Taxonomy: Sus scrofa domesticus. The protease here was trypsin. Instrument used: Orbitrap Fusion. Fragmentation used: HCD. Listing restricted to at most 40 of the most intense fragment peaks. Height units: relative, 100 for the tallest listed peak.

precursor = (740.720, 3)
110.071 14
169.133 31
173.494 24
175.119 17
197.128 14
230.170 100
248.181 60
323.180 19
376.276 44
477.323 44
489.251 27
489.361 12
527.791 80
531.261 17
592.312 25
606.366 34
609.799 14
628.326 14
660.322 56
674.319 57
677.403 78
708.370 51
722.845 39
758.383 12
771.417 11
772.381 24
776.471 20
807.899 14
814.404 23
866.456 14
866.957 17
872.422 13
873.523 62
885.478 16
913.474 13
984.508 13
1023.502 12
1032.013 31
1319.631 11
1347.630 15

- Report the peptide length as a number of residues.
  16 residues in total.

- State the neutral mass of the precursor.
  Take the m/z, subtract 1.00728, multiply what remains by 3, and you get 2219.138 Da.

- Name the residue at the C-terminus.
  Residue: lysine (K).

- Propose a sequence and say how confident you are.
  [TMT6plex]-GSDRWVAC[Carbamidomethyl]GEPVAETK[TMT6plex]
Match confidence: confident, 99%

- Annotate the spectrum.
  - PV-CO internal, 169.133
- PV internal, 197.128
- cleaved tag, 230.170
- b4++, 323.180
- y1, 376.276
- y2, 477.323
- b3, 489.251
- y3, 606.366
- b9++, 609.799
- b4-NH3, 628.326
- b10++, 674.319
- y4, 677.403
- b11++, 722.845
- b12++, 772.381
- y5, 776.471
- b13++, 807.899
- b5-NH3, 814.404
- y13++, 866.456
- y13++ isotope, 866.957
- b14++, 872.422
- y6, 873.523
- b6-NH3, 913.474
- b7-NH3, 984.508
- a10, 1319.631
- b10, 1347.630

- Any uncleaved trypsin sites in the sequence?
  1, located after R4.